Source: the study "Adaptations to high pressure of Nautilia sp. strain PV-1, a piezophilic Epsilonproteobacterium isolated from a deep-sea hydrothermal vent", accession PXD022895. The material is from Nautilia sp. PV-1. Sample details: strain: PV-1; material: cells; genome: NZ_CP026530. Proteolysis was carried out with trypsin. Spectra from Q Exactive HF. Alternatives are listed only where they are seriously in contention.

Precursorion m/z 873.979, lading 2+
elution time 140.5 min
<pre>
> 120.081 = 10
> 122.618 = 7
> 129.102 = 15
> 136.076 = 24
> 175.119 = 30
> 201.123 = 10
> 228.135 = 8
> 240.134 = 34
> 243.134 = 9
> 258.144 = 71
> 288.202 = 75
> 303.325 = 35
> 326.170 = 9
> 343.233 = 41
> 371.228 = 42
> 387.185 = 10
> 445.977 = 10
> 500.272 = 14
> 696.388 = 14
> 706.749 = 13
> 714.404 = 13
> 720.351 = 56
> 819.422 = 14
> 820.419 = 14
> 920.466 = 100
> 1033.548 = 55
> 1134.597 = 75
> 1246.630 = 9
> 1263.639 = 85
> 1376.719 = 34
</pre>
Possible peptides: {"ISGLLETITVTSEDIR": "near certain"}
Modifications: none
Elemental formula: C75H131N19O28
Matched intensity: 83%
Bonds covered: 11 of 15
Ions assigned: 920.47 is y8, 1263.64 is y11, 288.20 is y2, 1134.60 is y10, 258.14 is b3, 720.35 is y6, 1033.55 is y9, 371.23 is b4, 343.23 is a4, 1376.72 is y12, 240.13 is b3-H2O, 175.12 is y1, 696.39 is b7-H2O, 820.42 is y7 iso1, 819.42 is y7, 714.40 is b7, 201.12 is b2, 243.13 is internal LE